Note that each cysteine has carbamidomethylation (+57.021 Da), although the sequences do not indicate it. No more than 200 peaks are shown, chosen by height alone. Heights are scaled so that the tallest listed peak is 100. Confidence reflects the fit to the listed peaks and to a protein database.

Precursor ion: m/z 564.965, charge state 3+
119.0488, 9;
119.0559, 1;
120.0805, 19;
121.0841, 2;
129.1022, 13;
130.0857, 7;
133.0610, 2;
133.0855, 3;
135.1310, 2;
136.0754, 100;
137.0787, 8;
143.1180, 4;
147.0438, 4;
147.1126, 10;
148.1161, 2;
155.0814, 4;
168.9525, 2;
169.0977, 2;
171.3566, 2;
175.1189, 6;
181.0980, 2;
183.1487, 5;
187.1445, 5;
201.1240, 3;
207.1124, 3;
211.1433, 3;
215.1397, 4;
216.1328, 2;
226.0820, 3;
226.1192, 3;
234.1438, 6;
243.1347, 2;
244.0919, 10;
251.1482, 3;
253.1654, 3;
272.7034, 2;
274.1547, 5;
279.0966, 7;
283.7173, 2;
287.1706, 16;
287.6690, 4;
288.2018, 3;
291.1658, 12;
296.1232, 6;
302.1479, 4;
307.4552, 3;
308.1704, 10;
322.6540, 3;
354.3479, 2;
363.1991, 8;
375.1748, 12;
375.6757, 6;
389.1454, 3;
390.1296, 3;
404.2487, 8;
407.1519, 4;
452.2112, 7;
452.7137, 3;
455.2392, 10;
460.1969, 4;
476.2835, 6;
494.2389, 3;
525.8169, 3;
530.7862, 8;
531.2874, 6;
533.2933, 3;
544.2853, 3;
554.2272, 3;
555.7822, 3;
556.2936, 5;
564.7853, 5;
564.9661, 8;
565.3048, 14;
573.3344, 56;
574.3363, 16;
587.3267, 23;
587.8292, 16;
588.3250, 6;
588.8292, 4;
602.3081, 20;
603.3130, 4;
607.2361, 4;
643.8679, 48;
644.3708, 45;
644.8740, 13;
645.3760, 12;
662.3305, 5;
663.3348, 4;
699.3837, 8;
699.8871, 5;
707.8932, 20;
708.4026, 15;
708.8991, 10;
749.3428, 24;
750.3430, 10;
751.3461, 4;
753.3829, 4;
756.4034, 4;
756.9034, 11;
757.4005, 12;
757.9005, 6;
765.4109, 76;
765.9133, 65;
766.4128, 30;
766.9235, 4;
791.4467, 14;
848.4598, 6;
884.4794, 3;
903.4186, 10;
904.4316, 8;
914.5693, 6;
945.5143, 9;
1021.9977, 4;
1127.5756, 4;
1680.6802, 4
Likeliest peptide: YN(+0.98)QILRIEEELGSK - 0.99
Calculated mass: 1691.8730 Da | Matched intensity: 57% | Bonds covered: 11 of 13 | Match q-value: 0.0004 | From protein: Alpha-enolase (Eno1, P17182) | Protein's organism: Mus musculus | Order taken from the database: R6-E8
Fragment ions: 129.10 [y1-H2O], 130.09 [y1-NH3], 136.08 [imm Y], 137.08 [imm Y 13C], 147.11 [y1], 148.12 [y1 13C], 215.14 [internal IE-CO], 216.13 [y2-H2O], 234.14 [y2], 243.13 [internal IE], 244.09 [internal N(+0.98)Q], 279.10 [b2], 291.17 [y3], 389.15 [b3-H2O], 390.13 [b3-NH3], 404.25 [y4], 407.15 [b3], 530.79 [y9^2], 531.29 [y9^2 13C], 533.29 [y5], 564.97 [p^3], 565.30 [p^3 13C], 587.33 [y10^2], 587.83 [y10^2 13C], 643.87 [y11^2], 644.37 [y11^2 13C], 644.87 [y11^2 13C2], 645.38 [y11^2 13C3], 662.33 [y6], 663.33 [y6 13C], 699.38 [y12-NH3^2], 699.89 [y12-NH3^2 13C], 707.89 [y12^2], 756.40 [y13-H2O^2], 756.90 [y13-NH3^2], 757.40 [y13-NH3^2 13C], 757.90 [y13-NH3^2 13C2], 765.41 [y13^2], 765.91 [y13^2 13C], 766.41 [y13^2 13C2]

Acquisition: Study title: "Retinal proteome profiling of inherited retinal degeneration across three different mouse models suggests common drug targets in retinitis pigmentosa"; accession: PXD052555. Organism of origin: Mus musculus. Frozen retinas ground in liquid nitrogen, lysed in SDC buffer, reduced with TCEP, alkylated with chloroacetamide, digested with Lys-C and trypsin, desalted on C18; label-free DDA LC-MS/MS on Q Exactive, MaxQuant/MaxLFQ quantification. Recorded for this sample: material: retina; genotype: wild type; health: healthy; time: postnatal day 38; setting: dark rearing to postnatal day 28, then cyclic light rearing for 9 days; sex: male. Proteins were cut into peptides with trypsin. MS/MS on Q Exactive, fragmentation by HCD.